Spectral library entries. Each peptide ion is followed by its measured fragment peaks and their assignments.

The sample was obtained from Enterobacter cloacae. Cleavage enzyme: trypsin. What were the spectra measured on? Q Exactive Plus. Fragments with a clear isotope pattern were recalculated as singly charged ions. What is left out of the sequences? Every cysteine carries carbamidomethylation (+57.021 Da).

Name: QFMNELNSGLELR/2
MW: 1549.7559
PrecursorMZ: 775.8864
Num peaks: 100
110.070 5
120.080 8 immonium F
129.065 1
136.076 2
158.091 2 y1-NH3
167.082 2
175.119 16 y1
186.091 3
195.077 9
201.070 2
203.118 4
213.088 18
216.099 2 int(NE-CO)
226.083 3 int(NE-H2O)
230.130 14
231.113 23
244.093 12 int(NE)
246.091 10 int(MN)
248.140 33 a2
258.124 17 b2-H2O
259.106 5 b2-NH3
276.135 21 b2
280.166 9
288.204 25 y2
300.156 2 int(GLE)
308.161 3
314.149 1
326.171 4
357.176 3 int(NEL)
358.106 3
375.134 8 int(MNE)
389.165 5 b3-H2O
390.148 11 b3-NH3
407.176 13 b3
413.239 2 int(GLEL)
417.246 11 y3
425.186 2
443.197 3
459.171 8
476.199 4
477.189 1
503.208 5 b4-H2O
504.191 11 b4-NH3
521.221 1 b4
522.203 2 int(FMNE)
530.332 3 y4
536.273 2
566.260 1
587.353 19 y5
605.240 2
616.208 3
632.250 6 b5-H2O
633.236 31 b5-NH3
656.371 2 y6-H2O
674.385 34 y6
701.293 3
713.433 8
745.333 4 b6-H2O
757.879 1
770.420 2 y7-H2O
771.404 12 y7-NH3
788.428 72 y7
792.435 2
798.420 2
799.404 3
833.936 1
859.378 2 b7-H2O
867.448 2
876.496 2
884.490 5 y8-NH3
901.513 66 y8
911.492 4
990.538 5
1012.539 9 y9-H2O
1030.557 35 y9
1040.534 2
1108.571 3
1110.551 3
1116.520 1 b10-H2O
1119.582 3
1127.575 11 y10-NH3
1144.598 61 y10
1155.566 4
1216.634 25
1245.557 5 b11-H2O
1258.616 8 y11-NH3
1275.640 72 y11
1286.611 5
1335.684 3
1353.696 6
1422.710 8 y12
1433.683 2
1482.732 2
1507.740 2
1515.731 19
1532.756 100
1781.890 7
1894.973 4
1990.044 2
2008.059 13
Posterior probability: 99%